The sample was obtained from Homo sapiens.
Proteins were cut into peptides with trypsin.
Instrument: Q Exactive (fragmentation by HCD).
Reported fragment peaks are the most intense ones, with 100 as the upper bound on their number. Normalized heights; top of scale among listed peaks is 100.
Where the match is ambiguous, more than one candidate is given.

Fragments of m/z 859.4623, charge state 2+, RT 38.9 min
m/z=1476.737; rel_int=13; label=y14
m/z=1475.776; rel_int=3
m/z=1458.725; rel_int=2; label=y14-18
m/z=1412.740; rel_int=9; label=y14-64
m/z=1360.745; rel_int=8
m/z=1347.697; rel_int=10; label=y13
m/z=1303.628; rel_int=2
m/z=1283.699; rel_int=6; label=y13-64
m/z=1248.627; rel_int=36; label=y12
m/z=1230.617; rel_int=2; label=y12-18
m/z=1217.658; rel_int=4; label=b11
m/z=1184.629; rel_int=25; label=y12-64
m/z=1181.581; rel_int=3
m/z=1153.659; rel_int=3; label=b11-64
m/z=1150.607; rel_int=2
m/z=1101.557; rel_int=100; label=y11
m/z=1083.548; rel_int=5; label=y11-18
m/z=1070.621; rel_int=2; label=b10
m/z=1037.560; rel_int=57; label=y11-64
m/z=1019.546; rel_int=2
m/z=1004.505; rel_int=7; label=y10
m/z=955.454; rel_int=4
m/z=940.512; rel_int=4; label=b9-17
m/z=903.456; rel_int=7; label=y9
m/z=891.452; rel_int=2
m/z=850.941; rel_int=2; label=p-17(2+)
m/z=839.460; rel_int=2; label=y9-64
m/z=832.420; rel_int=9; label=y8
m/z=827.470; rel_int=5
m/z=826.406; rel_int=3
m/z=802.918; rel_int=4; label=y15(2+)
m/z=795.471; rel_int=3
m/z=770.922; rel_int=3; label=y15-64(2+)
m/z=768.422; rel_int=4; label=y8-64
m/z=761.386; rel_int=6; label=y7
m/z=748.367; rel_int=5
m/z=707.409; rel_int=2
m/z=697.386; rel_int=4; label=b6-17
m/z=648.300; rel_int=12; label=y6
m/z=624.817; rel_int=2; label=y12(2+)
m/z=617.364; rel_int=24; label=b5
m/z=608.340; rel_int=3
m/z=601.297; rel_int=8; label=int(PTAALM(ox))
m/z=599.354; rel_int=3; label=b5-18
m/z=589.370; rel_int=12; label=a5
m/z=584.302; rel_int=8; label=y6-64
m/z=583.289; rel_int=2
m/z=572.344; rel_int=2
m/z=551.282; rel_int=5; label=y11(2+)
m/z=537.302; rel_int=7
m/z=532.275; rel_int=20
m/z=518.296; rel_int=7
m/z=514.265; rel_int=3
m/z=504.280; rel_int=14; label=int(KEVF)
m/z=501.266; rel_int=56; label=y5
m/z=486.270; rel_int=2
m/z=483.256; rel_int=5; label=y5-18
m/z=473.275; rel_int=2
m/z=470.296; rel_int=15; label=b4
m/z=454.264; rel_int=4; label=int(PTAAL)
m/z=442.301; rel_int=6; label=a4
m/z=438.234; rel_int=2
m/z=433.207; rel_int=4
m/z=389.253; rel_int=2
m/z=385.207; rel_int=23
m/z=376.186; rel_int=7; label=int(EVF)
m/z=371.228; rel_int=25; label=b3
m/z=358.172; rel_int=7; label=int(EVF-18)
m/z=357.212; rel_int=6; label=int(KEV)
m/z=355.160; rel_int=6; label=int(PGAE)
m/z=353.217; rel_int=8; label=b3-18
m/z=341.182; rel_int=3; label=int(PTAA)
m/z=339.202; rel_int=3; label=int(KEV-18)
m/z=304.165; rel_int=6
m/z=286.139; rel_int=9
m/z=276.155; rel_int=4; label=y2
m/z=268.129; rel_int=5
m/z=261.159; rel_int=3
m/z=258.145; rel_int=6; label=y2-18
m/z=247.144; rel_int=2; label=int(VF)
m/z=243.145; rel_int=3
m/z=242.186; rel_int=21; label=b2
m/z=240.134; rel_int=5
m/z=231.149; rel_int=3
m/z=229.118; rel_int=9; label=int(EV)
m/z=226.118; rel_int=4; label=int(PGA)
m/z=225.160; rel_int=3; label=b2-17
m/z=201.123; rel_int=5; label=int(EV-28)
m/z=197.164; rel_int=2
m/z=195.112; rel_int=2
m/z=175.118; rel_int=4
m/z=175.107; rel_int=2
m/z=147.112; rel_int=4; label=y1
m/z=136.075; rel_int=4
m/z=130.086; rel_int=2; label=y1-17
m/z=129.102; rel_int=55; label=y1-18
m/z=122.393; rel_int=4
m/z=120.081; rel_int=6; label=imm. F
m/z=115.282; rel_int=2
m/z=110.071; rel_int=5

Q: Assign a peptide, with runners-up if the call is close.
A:
  LKEVFPTAALM(ox)PGAEK, 99%

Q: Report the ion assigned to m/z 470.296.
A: The peak at m/z 470.296 comes from b4, that is, the first 4 residues (LKEV), charge 1+.

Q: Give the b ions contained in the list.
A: b2, b3, b4, b5, b10 and b11.